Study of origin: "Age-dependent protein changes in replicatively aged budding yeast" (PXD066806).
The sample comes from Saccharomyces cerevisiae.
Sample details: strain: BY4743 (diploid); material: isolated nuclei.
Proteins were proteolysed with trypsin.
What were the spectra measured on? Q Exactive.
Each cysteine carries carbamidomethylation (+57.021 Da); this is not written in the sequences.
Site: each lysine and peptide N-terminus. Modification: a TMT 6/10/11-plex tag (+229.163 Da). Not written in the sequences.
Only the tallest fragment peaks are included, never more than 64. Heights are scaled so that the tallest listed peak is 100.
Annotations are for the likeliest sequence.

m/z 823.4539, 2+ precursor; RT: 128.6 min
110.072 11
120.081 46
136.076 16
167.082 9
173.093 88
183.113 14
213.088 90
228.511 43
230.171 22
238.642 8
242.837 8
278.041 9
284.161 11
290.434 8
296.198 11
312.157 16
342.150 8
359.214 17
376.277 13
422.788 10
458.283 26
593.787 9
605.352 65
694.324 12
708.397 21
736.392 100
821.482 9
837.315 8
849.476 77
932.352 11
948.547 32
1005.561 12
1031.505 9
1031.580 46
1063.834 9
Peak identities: 120.081 is F immonium | 173.093 is y2 | 213.088 is int(PD) | 230.171 is intact tag | 312.157 is int(PDV) | 359.214 is b1 | 458.283 is b2 | 605.352 is b3 | 708.397 is a4 | 736.392 is b4 | 821.482 is a5 | 849.476 is b5 | 948.547 is b6 | 1031.580 is b7-H2O
Leading candidate: EVFMLVTLPDVPG [very high]
Modifications: only the fixed ones
Chemical formula: C74[13C]4H125N14[15N]O21S
Monoisotopic mass: 1644.9000 Da
Precursor mass error: -4.1 ppm
Share of listed intensity explained: 73%
From protein: Threonine dehydratase, mitochondrial (ILV1, P00927)
Taxon: Saccharomyces cerevisiae
Precursor neutral mass: 1644.893 Da
Residues the ladder does not order: T7-V11, P12-G13